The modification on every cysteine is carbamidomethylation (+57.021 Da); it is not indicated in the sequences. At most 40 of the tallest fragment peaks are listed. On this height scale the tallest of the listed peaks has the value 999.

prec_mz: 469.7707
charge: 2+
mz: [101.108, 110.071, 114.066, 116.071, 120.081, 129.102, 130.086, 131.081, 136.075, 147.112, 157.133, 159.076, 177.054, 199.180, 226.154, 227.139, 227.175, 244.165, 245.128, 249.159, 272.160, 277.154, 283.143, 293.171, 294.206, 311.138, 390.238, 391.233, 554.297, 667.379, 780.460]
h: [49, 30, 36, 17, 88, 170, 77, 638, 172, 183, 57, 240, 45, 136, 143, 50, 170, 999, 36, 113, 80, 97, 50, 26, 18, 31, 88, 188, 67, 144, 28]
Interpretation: SAILYFPK
Reliability: near certain, 99%
Molecular formula: C47H71N9O11; Theoretical neutral mass: 937.5273 Da; Share of listed intensity explained: 95%; Bond coverage: 6 of 7; Protein: Alpha-1-antiproteinase (Serpina1, P17475); Residues: 301-308; Neutral mass: 937.527 Da; Residues the ladder does not order: S1-A2
Identified fragments:
- 244.165: y2
- 131.081: a2
- 159.076: b2
- 391.233: y3
- 147.112: y1
- 136.075: imm Y
- 129.102: y1-H2O
- 227.175: IL internal
- 667.379: y5
- 226.154: y2-H2O
- 199.180: IL-CO internal
- 249.159: LY-CO internal
- 277.154: LY internal
- 120.081: imm F
- 390.238: ILY internal
- 272.160: b3
- 130.086: y1-NH3
- 554.297: y4
- 283.143: YF-CO internal
- 227.139: y2-NH3
- 101.108: imm K
- 245.128: FP internal
- 311.138: YF internal
- 780.460: y6

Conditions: Source organism: Rattus norvegicus. Sample details: method: nanoLC-MS/MS, data-dependent acquisition, label-free. Proteins were cut into peptides with trypsin.